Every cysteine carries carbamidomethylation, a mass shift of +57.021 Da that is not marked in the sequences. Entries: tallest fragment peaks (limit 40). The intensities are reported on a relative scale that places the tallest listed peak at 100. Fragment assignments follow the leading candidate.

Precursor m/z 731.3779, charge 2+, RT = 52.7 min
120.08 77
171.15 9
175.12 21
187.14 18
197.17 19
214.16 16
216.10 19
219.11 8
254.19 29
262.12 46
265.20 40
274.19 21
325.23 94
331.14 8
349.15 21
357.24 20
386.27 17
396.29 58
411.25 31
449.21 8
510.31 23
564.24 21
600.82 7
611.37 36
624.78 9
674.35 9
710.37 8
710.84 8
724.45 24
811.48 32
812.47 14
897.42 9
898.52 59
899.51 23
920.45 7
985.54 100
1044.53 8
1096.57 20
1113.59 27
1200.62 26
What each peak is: 120.08 = F immonium; 175.12 = y1; 216.10 = internal-SQ; 262.12 = b2; 274.19 = y2; 331.14 = b3-H2O; 349.15 = b3; 411.25 = y3; 510.31 = y4; 564.24 = b5; 600.82 = y11²⁺; 611.37 = y5; 674.35 = y12²⁺; 724.45 = y6; 811.48 = y7; 898.52 = y8; 985.54 = y9; 1096.57 = y10-NH3; 1113.59 = y10; 1200.62 = y11
Suggested sequence: [Carbamyl]-AFSQSSSLTVHVR
Chance of being right: 0.99
Could also be: -
Formula: C62H100N20O21 | Precursor mass error: +2.8 ppm | Matched intensity: 60% | Bonds covered: 12 of 12

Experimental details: Sample: Homo sapiens. Sample conditions: strain: U2OS; extract: His10-SUMO-2 conjugate purification (denaturing). Peptides were produced with trypsin as the protease. The fragmentation method was HCD.